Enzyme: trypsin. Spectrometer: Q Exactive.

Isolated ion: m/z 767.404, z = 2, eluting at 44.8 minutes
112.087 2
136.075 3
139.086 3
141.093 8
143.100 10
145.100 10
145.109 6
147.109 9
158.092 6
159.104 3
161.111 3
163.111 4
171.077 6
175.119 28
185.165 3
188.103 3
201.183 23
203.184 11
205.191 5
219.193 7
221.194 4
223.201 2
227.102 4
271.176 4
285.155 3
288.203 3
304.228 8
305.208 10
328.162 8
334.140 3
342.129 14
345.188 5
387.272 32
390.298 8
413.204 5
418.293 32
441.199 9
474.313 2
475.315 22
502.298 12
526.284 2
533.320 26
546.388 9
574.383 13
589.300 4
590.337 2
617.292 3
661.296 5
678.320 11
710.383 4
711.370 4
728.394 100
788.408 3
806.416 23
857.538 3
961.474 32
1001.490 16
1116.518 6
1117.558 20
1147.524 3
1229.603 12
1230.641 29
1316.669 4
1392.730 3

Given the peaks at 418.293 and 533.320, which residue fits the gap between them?
The spacing comes out at 115.027. That corresponds to asparagine (N) with deamidation, residue mass 115.027.

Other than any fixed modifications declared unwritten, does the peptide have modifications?
Modified: yes (an iTRAQ 8-plex tag on the N-terminus and deamidation on N2).

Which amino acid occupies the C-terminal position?
Arginine (R)

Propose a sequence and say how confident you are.
[+304.2054]-LN[+0.9840]GTDPEDVIR
Reliability: 99%
Not ruled out: none in contention

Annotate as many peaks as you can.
[(112.087, "imm. R-NH3"), (158.092, "y1-NH3"), (175.119, "y1"), (227.102, "internal PE"), (271.176, "y2-NH3"), (288.203, "y2"), (342.129, "internal DPE"), (387.272, "y3"), (390.298, "a1"), (413.204, "y7-H2O^2"), (418.293, "b1"), (441.199, "internal PEDV"), (502.298, "y4"), (533.320, "b2"), (590.337, "b3"), (710.383, "y6-H2O"), (711.370, "y6-NH3"), (728.394, "y6"), (788.408, "b5-H2O"), (806.416, "b5"), (1001.490, "y9"), (1116.518, "y10")]

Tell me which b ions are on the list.
b1, b2, b3 and b5.

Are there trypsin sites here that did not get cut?
Missed sites: 0.

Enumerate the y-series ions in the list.
y1, y2, y3, y4, y6, y9 and y10.